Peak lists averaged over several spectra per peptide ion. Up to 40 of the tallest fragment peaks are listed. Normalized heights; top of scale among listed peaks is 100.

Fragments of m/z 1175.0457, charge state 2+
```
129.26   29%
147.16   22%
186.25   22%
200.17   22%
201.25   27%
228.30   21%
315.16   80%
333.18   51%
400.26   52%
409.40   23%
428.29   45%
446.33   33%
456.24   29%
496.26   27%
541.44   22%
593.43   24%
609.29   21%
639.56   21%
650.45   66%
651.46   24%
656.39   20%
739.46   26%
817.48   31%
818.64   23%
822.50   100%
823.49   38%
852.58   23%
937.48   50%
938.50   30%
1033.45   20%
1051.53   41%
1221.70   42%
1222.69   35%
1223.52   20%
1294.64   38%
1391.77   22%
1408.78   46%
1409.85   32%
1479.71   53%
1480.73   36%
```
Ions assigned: y1 +K 147.16, y3 +GE 333.18, y4 +L 446.33, y5 +F 593.43, y6 +G 650.45, y8 +GD 822.50, y9 +N(deam) 937.48, y10 +N 1051.53, y12 +NE 1294.64, y13 +N 1408.78, y14 +A 1479.71, b2 +AE 201.25, b3 +N 315.16, b4 +L 428.29, b5 +L 541.44, b6 +D 656.39, y1-H2O 129.26, y10-H2O 1033.45, b7-H2O 739.46, b8-H2O 852.58, a4 400.26, y6 iso1 651.46, y8 iso1 823.49, y9 iso1 938.50, y13 iso1 1409.85, y14 iso1 1480.73
Proposed peptide: AENLLDTLANNENN(deam)GDGFLGEK
Confidence: 0.95
Calculated mass: 2348.0768 Da

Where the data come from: organism=Zea mays. Fragmentation technique: HCD. The fragment scans are low resolution (about ±0.5 m/z).